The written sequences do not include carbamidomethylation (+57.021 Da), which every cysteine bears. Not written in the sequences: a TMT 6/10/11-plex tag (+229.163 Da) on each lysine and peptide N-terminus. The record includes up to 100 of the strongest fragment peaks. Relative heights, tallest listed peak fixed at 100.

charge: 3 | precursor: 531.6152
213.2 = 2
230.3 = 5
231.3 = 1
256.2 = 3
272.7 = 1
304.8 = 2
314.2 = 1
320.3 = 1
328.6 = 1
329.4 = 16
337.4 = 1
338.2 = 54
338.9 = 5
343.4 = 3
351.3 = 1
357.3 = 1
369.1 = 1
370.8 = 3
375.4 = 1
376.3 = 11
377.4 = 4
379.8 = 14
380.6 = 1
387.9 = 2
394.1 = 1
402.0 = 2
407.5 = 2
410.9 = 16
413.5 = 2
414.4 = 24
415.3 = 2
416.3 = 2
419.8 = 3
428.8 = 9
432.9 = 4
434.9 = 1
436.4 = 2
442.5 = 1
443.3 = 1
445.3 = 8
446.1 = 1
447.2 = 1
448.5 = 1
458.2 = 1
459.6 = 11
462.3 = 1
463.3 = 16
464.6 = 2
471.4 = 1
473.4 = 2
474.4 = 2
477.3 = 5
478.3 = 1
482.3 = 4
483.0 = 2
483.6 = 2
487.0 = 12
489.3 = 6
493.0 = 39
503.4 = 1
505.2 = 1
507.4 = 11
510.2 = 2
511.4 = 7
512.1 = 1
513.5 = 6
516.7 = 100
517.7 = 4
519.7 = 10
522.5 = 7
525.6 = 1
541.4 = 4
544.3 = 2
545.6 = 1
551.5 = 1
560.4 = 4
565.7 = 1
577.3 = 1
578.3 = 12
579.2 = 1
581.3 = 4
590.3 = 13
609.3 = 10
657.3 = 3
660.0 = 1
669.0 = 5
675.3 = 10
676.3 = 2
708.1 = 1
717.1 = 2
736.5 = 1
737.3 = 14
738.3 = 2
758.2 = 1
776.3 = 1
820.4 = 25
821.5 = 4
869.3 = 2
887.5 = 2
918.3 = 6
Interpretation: IAPPET(+79.97)PDSK
Match confidence: almost certain
Calculated monoisotopic mass: 1591.8264 Da | Share of listed intensity explained: 67% | Protein match: Insulin-like growth factor 2 mRNA-binding protein 1 (IGF2BP1, Q9NZI8) | Position in protein: 441-450 | Organism: Homo sapiens | Precursor neutral mass: 1591.824 Da | Order not fixed by the main ion series: I1-A2, P4-E5
Peak assignments: 338.2 -> y(4)++ | 376.3 -> y(1) | 379.8 -> y(5)-H3PO4++ | 410.9 -> b(6)-H3PO4++ | 414.4 -> b(2) | 415.3 -> b(2) isotope | 428.8 -> y(5)++ | 445.3 -> y(2)-H2O | 459.6 -> b(6)++ or b(7)-H3PO4++ | 463.3 -> y(2) | 493.0 -> y(7)-H3PO4++ or y(6)++ | 511.4 -> b(3) | 516.7 -> b(8)-H3PO4++ | 578.3 -> y(3) | 579.2 -> y(3) isotope | 590.3 -> y(8)++ or b(4)-H2O | 609.3 -> b(9)++ | 657.3 -> y(4)-H2O | 675.3 -> y(4) | 676.3 -> y(4) isotope | 737.3 -> b(5) | 738.3 -> b(5) isotope | 820.4 -> b(6)-H3PO4 | 821.5 -> b(6)-H3PO4 isotope | 918.3 -> b(6)

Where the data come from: The sample is from Homo sapiens. Sample conditions: strain: HEK293T; material: cells; extract: phosphopeptide enrichment (Fe-NTA); fraction: 5. Cleavage enzyme: trypsin. These are CID spectra acquired on Orbitrap Fusion Lumos. Fragment m/z values are accurate only to about 0.5.